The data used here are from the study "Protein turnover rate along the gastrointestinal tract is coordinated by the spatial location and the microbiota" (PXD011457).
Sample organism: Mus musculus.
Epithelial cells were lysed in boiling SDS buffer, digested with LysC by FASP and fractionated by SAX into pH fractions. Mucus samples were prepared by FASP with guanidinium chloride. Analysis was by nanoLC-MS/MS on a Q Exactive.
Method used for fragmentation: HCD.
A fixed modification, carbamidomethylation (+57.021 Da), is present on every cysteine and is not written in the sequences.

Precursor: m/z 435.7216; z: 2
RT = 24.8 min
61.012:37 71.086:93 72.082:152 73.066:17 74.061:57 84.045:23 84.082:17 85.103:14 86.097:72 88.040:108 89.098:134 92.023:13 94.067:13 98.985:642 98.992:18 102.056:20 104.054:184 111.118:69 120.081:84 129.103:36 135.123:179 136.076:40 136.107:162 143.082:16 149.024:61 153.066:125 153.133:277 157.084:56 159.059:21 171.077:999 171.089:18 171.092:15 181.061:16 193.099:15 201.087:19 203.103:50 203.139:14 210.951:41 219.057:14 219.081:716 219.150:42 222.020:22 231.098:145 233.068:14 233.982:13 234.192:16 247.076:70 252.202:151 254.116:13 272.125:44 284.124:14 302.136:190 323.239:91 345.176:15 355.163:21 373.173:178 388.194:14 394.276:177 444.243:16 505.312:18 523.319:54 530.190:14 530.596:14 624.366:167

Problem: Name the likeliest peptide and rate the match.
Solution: DMTEAAVK[+6.0201]
Posterior probability: 0.99

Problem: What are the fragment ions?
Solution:
| m/z | ion |
|---|---|
| 219.081 | a2 |
| 153.133 | y1 |
| 302.136 | TEA internal |
| 104.054 | imm M |
| 135.123 | y1-H2O |
| 373.173 | TEAA internal |
| 394.276 | y4 |
| 624.366 | y6 |
| 136.107 | y1-NH3 |
| 72.082 | imm V |
| 252.202 | y2 |
| 88.040 | a1 |
| 323.239 | y3 |
| 247.076 | b2 |
| 74.061 | imm T |
| 523.319 | y5 |
| 272.125 | EAA internal |
| 84.045 | imm E-H2O |
| 102.056 | imm E |
| 505.312 | y5-H2O |
| 234.192 | y2-H2O |
| 284.124 | TEA-H2O internal |
| 530.190 | b5-H2O |
| 254.116 | EAA-H2O internal |